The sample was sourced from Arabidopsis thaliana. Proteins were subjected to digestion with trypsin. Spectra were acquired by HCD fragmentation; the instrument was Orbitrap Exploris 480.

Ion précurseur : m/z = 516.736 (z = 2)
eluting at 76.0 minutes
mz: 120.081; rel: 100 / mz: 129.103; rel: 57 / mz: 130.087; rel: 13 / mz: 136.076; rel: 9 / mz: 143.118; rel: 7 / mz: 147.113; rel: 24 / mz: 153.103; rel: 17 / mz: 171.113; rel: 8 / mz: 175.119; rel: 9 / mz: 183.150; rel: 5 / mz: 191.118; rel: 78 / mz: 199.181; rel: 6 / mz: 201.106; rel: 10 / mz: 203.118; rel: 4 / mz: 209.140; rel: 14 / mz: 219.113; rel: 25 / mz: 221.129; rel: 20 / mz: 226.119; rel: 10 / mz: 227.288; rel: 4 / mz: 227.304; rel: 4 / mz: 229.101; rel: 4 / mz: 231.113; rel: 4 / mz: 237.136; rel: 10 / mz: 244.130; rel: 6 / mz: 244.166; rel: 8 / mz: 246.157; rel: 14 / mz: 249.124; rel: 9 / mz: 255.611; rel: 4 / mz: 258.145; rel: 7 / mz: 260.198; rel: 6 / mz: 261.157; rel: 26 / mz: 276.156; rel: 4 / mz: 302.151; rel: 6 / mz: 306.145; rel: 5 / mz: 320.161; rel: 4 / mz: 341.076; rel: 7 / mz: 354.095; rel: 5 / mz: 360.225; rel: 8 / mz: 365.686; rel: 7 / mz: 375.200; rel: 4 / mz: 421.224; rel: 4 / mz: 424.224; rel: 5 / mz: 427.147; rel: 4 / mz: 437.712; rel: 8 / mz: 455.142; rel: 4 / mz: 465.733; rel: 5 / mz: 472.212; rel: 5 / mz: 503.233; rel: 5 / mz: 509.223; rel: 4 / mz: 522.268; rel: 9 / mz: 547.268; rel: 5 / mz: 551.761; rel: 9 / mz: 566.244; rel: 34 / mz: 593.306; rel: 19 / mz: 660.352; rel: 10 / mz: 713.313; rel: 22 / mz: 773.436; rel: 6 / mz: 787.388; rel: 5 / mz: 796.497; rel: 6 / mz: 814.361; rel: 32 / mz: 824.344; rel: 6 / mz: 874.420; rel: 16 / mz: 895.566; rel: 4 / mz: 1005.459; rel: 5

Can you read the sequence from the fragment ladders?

The neutral mass is 1031.457 Da for the 2+ precursor at m/z 516.736.

y ions in order from the C-terminus, measured from water plus a proton (19.018):
y1 147.113: +128.095 = K
y2 261.157: +114.044 = N
y3 360.225: +99.068 = V
y4 509.223: +148.998 = C(+45.99)
y5 566.244: +57.021 = G
y6 713.313: +147.069 = F
y7 814.361: +101.048 = T
Subtract the last y ion from the whole peptide (MH+): 218.10 = maybe A + F; order not shown

In the b series, reading runs from the N-terminus and begins at a proton (1.007):
b2 219.113: +218.106 = maybe A + F; order not shown
b3 320.161: +101.048 = T

Together the steps give <218.106>TFGC[+45.9877]VNK, with each open stretch written as its mass.

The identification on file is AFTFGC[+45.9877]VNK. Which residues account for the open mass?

The gap of 218.106 is AF, calculated 218.106.
Peptide mass: 1031.457 Da (calculated).

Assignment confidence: 0.99
Peak labels: 120.081 imm. F, 129.103 y(1)-H2O, 130.087 y(1)-NH3, 147.113 y(1), 191.118 a(2), 219.113 b(2), 221.129 int. FT-CO, 231.113 int. FT-H2O, 244.130 y(2)-NH3, 249.124 int. FT, 261.157 y(2), 302.151 b(3)-H2O, 306.145 int. TFG, 320.161 b(3), 354.095 int. FGC[+45.9877], 360.225 y(3), 455.142 int. TFGC[+45.9877], 472.212 y(8)-H2O²⁺, 509.223 y(4), 566.244 y(5), 713.313 y(6), 814.361 y(7)